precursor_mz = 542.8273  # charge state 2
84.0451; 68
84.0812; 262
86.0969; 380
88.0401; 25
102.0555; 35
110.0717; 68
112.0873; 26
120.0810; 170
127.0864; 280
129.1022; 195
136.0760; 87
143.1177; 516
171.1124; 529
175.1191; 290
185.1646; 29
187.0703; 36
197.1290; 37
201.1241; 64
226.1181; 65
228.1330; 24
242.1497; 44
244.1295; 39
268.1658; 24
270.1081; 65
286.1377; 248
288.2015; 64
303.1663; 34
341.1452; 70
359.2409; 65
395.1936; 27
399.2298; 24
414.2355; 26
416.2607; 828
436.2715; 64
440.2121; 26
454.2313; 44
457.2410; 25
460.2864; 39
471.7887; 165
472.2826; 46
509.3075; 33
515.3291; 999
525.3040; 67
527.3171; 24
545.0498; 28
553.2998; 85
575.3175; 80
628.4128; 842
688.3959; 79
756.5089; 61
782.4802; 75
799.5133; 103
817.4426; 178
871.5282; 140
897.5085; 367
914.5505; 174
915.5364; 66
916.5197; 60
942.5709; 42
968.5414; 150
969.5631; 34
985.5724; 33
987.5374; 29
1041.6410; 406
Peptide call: VADK[+43.0058]LVGALR
Conf.: 85%
Other contenders: something unlisted 15%
PTMs: carbamylation on K4
Formula: C47H85N15O14
Calculated monoisotopic mass: 1083.6400 Da
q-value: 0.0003
Protein match: D-amino acid dehydrogenase 1 (dadA1, Q9HTQ0)
Protein positions: 182-191
Observed mass: 1083.640 Da
Matched peaks: 86.0969: immonium L/I | 88.0401: immonium D | 112.0873: immonium R-17 | 143.1177: a2 | 171.1124: b2 | 175.1191: y1 | 187.0703: internal AD | 228.1330: internal VGA | 242.1497: internal GAL | 286.1377: b3 | 288.2015: y2 | 359.2409: y3 | 399.2298: b8^2+ | 416.2607: y4 | 440.2121: b4-17 | 457.2410: b4 | 515.3291: y5 | 553.2998: b5-17 | 628.4128: y6 | 782.4802: y7-17 | 799.5133: y7 | 897.5085: y8-17 | 914.5505: y8 | 968.5414: y9-17 | 985.5724: y9

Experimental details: Taxonomy: Pseudomonas aeruginosa BWHPSA046. The proteins had been digested by trypsin. Recorded on Q Exactive Plus. Multiply charged fragments may be listed at their singly charged m/z, since the data were charge-deconvoluted.